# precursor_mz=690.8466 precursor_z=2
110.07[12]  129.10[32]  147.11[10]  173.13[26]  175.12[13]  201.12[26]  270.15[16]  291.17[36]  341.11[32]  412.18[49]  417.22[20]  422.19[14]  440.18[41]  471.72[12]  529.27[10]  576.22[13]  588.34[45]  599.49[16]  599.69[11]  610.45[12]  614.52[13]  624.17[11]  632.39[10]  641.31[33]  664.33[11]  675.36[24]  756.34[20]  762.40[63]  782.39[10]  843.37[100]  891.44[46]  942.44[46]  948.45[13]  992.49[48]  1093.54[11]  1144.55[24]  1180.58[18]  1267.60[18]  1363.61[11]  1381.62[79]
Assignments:
ion	m/z
y1 +K	147.11
y3 +SG	291.17
y6 +PTV	588.34
y7 +S	675.36
y8 +S	762.40
y9 +E	891.44
y10 +T	992.49
y11 +T	1093.54
y12 +S	1180.58
y13 +S	1267.60
b2 +IS	201.12
y1-H2O	129.10
b3-H2O	270.15
a2	173.13
Putative peptide: ISSTTESSPTVSGK, probability 99%
Modifications: none; Theoretical neutral mass: 1379.6780 Da; Error: +0.5 ppm; Matched intensity: 40%; Bonds covered: 10 of 13; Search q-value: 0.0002; Protein match: Uncharacterized protein (30M24.175, Q586S4); Protein's organism: Trypanosoma brucei; Neutral mass: 1379.679 Da; Order not fixed by the main ion series: P9-V11, S12-G13

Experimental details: The sample was obtained from Trypanosoma brucei. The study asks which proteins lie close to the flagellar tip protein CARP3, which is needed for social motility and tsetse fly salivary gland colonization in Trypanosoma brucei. Sample conditions: material: cells; time: bloodstream form. Proteolysis: trypsin. The instrument in this experiment was Q Exactive. The peak lists were processed by MaxQuant, which moves fragments of known charge to their 1+ m/z.